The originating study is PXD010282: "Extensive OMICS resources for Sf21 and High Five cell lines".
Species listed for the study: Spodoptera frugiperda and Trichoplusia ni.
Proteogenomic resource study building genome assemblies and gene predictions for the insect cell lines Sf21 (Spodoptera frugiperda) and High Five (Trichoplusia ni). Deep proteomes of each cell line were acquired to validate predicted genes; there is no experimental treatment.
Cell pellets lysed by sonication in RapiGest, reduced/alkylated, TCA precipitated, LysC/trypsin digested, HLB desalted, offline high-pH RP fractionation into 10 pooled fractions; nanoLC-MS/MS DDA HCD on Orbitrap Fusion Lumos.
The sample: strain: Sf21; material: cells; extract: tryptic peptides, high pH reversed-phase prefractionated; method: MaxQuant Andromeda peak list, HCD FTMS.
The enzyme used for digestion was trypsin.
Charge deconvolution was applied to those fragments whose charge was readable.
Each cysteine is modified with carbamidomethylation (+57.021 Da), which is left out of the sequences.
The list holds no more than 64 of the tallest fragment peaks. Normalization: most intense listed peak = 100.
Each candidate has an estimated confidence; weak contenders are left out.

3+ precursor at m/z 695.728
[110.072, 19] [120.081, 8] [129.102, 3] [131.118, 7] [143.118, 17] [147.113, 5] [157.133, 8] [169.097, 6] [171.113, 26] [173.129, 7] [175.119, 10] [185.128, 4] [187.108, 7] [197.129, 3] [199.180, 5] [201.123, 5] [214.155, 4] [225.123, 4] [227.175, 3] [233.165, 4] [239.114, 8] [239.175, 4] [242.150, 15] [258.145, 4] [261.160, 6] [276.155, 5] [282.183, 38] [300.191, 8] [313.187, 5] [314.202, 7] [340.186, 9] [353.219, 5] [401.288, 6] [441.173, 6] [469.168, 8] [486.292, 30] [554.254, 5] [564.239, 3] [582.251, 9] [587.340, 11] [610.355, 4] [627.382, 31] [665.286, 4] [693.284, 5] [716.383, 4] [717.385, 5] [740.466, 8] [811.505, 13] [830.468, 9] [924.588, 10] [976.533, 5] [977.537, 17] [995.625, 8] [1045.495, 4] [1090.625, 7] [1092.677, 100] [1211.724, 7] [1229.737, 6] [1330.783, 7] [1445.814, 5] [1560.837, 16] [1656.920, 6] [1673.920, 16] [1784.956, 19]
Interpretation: VAIQLN(deam)DTHPALAIPELLR
Match probability: 98%
Competing matches: -
PTMs: deamidation on N6
Formula: C94H157N25O28
Calculated mass: 2084.1630 Da
Share of listed intensity explained: 67%
Backbone bonds with an ion: 14 of 18
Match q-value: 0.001
Precursor neutral mass: 2084.162 Da
Stretches of unproven order: V1-A2, I3-Q4, P15-E16
Assigned peaks: y10 at 1092.68, PAL internal at 282.18, y5 at 627.38, b2 at 171.11, y16-NH3 at 1784.96, imm. H at 110.07, a2 at 143.12, y14 at 1560.84, y15 at 1673.92, IQ internal at 242.15, y7 at 811.51, y8 at 924.59, y1 at 175.12, IPE internal at 340.19, N(deam)DTH internal at 469.17, TH internal at 239.11, y6 at 740.47, y9 at 995.63, AI-CO internal at 157.13, y12 at 1330.78, y11-H2O at 1211.72, y11 at 1229.74, PA internal at 169.10, y3 at 401.29, y13 at 1445.81, AIQ internal at 313.19, PALA internal at 353.22, LL-CO internal at 199.18, AI internal at 185.13, IQ-CO internal at 214.16, y5-NH3 at 610.36, LL internal at 227.18